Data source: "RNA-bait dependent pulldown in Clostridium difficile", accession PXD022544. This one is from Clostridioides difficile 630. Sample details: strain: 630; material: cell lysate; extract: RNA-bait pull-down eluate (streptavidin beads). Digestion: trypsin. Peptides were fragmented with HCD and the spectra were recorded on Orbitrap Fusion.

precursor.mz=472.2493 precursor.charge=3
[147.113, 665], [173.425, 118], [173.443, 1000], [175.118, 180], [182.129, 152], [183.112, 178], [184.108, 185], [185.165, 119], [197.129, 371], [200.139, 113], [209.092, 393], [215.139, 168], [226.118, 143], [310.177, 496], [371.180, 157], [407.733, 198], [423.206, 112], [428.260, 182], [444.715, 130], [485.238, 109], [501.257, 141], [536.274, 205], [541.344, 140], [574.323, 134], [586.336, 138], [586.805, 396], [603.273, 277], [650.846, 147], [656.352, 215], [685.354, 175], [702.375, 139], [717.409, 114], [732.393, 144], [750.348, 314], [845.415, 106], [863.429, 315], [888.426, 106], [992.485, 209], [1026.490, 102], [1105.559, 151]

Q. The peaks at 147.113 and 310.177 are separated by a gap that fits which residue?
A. The gap comes to 163.064. The residue that fits is tyrosine (Y), residue mass 163.063.

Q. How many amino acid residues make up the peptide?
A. 11 amino acid residues.

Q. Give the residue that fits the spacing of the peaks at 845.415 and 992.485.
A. Difference 147.070, in line with phenylalanine (F) (residue mass 147.068).

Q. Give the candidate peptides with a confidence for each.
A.
1) NKTTREDFLYK | 99%

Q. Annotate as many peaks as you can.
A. {"147.113": "y1+", "310.177": "y2+", "685.354": "y5+", "536.274": "y8++", "586.805": "y9++", "650.846": "y10++", "845.415": "b7+", "423.206": "b7++", "992.485": "b8+", "1105.559": "b9+", "226.118": "b2-NH3+"}

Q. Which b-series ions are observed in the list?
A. b7, b8 and b9.

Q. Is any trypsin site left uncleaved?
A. Yes: after K2 and R5 (2 in all).